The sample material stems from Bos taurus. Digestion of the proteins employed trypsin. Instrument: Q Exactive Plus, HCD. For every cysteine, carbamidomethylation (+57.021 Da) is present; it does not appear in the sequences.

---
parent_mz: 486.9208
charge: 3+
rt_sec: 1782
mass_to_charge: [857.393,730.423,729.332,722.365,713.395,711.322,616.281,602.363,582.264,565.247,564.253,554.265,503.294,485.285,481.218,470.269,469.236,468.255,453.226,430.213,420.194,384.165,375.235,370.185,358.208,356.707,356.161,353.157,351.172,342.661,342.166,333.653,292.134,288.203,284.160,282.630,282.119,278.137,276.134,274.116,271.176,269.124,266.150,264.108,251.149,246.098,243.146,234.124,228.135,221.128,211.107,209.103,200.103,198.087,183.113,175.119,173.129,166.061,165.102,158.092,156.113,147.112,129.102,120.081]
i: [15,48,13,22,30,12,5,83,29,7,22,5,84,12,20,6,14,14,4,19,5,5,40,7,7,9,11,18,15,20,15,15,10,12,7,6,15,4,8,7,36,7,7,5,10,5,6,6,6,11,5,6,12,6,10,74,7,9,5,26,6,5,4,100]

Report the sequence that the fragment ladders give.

With a charge of 3+, the precursor at m/z 486.9208 amounts to 1457.741 Da as a neutral molecule.

y ladder from the C-terminus, baseline water + proton = 19.018:
y1 175.119: +156.101 = R
y2 288.203: +113.084 = L/I
y3 375.235: +87.032 = S
y4 503.294: +128.059 = Q
y5 602.363: +99.069 = V
y6 730.423: +128.060 = Q
End of the y ladder to MH+: 728.32 = an unassigned stretch

b series, read from the N-terminus, beginning at a proton (1.007):
b ion 282.119: +281.112 = an unassigned stretch
b ion 353.157: +71.038 = A
b ion 481.218: +128.061 = Q
b ion 582.264: +101.046 = T
b ion 729.332: +147.068 = F
b ion 857.393: +128.061 = Q

What the steps support is [281.112 Da]AQTFQVQSLR; they leave the rest open. I and L are not distinguished.

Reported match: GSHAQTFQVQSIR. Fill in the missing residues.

281.112: GSH, 281.112 by calculation
The whole peptide comes to 1457.738 Da, against 1457.741 measured.

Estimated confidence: 99%
Assigned peaks: 175.119 y1; 288.203 y2; 375.235 y3; 503.294 y4; 602.363 y5; 730.423 y6; 282.119 b3; 353.157 b4; 481.218 b5; 582.264 b6; 729.332 b7; 857.393 b8; 158.092 y1-17; 271.176 y2-17; 358.208 y3-17; 485.285 y4-18; 243.146 y4-18^2; 713.395 y6-17; 356.707 y6-18^2; 264.108 b3-18; 564.253 b6-18; 282.630 b6-18^2; 711.322 b7-18; 356.161 b7-18^2; 420.194 b8-18^2; 554.265 a6; 200.103 int. AQ; 209.103 int. HA; 228.135 int. QV; 276.134 int. FQ; 120.081 imm. F